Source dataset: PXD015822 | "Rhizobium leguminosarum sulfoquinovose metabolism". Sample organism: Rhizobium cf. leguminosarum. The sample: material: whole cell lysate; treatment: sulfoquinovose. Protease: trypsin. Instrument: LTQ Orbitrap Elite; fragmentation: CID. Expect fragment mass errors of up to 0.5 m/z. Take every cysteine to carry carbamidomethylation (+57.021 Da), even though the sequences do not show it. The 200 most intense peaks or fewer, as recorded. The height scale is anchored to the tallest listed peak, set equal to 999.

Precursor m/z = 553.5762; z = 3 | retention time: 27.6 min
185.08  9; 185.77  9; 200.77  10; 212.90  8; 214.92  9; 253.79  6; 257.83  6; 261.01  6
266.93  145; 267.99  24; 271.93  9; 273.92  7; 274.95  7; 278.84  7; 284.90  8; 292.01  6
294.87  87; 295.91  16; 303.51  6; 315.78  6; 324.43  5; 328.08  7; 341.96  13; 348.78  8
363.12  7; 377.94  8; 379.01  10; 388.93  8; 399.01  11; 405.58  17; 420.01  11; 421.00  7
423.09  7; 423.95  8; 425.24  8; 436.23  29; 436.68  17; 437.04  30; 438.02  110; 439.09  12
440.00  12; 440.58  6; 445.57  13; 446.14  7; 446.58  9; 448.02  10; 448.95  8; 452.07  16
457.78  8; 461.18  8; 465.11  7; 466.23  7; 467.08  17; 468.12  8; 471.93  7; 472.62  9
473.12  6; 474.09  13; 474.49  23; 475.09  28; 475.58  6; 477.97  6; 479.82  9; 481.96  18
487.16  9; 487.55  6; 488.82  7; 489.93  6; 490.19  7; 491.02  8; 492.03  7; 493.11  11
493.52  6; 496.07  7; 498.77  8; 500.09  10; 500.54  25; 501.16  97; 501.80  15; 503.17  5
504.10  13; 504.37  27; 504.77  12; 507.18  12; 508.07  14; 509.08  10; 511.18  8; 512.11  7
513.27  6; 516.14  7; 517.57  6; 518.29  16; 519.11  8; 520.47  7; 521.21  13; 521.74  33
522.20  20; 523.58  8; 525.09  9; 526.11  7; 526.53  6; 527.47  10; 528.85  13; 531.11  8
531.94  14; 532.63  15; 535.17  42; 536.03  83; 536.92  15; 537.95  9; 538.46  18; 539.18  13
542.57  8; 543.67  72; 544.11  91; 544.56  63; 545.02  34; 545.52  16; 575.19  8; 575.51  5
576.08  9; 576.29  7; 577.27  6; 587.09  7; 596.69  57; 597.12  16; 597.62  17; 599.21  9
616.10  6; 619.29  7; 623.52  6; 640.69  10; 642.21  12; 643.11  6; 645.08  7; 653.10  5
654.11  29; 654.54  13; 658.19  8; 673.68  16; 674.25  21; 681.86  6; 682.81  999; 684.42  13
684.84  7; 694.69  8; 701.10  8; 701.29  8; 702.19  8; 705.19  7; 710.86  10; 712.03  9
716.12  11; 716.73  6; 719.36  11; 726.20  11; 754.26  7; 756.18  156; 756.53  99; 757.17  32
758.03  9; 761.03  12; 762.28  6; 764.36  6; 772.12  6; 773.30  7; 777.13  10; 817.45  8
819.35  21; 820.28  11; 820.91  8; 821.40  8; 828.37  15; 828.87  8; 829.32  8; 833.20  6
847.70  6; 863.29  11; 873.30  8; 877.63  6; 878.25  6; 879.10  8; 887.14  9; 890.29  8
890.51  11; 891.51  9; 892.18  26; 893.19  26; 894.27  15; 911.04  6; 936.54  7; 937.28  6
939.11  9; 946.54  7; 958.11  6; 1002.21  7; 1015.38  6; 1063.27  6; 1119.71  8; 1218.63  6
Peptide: FFGDEDASSKPDTDK
ID confidence: 0.90
Theoretical neutral mass: 1657.7108 Da | Precursor mass error: -2.4 ppm | Explained intensity: 37% | Cleavages seen: 5 of 14 | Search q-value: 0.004 | Observed mass: 1657.707 Da | Residues whose order the peaks leave open: E5-D6, A7-K15
Peak assignments: 266.93 -> a2, 294.87 -> b2, 475.09 -> y9^2, 596.69 -> y11^2, 654.11 -> y12^2, 682.81 -> y13^2, 756.18 -> y14^2